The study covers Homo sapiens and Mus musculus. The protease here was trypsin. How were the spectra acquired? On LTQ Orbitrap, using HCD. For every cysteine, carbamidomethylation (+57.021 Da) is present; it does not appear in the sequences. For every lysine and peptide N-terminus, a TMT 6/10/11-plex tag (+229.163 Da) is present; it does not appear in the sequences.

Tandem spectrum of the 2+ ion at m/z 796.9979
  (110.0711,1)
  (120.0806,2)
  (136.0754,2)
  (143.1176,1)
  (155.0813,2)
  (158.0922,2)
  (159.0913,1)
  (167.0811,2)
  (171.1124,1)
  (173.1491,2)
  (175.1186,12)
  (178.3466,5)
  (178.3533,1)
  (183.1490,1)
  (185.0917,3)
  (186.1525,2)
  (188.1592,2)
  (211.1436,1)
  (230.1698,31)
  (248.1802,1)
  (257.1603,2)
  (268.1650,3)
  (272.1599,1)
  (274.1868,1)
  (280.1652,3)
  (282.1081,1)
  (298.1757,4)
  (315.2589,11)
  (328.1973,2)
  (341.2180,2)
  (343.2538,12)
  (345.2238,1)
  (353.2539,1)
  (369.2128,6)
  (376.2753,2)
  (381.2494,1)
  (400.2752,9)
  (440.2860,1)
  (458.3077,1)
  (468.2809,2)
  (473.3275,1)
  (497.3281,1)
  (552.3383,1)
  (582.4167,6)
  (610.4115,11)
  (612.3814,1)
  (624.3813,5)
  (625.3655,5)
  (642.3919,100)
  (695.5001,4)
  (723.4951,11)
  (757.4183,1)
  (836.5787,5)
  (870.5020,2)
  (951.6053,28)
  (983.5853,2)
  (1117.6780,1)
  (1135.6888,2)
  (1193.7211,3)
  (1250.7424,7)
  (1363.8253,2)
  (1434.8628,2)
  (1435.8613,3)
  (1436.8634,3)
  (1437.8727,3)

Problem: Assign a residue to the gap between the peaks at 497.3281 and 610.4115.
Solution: Observed 113.0834, residue mass 113.0841, matched to leucine or isoleucine (L/I).

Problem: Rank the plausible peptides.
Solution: LGPLLLDPSLAVR, confident

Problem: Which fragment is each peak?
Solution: 143.12 internal AV-CO | 155.08 internal GP | 158.09 y1-NH3 | 167.08 internal PS-H2O | 171.11 internal AV | 175.12 y1 | 183.15 internal PL-CO | 185.09 internal PS | 211.14 internal PL | 230.17 whole tag | 257.16 y2-NH3 | 268.17 internal GPL | 272.16 internal SLA | 274.19 y2 | 280.17 internal PSL-H2O | 298.18 internal PSL | 315.26 a1 | 328.20 y3-NH3 | 343.25 b1 | 345.22 y3 | 369.21 internal PSLA | 381.25 internal GPLL | 400.28 b2 | 458.31 y4 | 468.28 internal PSLAV | 497.33 b3 | 552.34 internal PLLLD | 582.42 a4 | 610.41 b4 | 624.38 y6-H2O | 625.37 y6-NH3 | 642.39 y6 | 695.50 a5 | 723.50 b5 | 757.42 y7 | 836.58 b6 | 870.50 y8 | 951.61 b7 | 983.59 y9 | 1117.68 b9-H2O | 1135.69 b9 | 1193.72 y11 | 1250.74 y12

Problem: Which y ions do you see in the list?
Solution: y1, y2, y3, y4, y6, y7, y8, y9, y11 and y12.

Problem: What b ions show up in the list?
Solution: b1, b2, b3, b4, b5, b6, b7 and b9.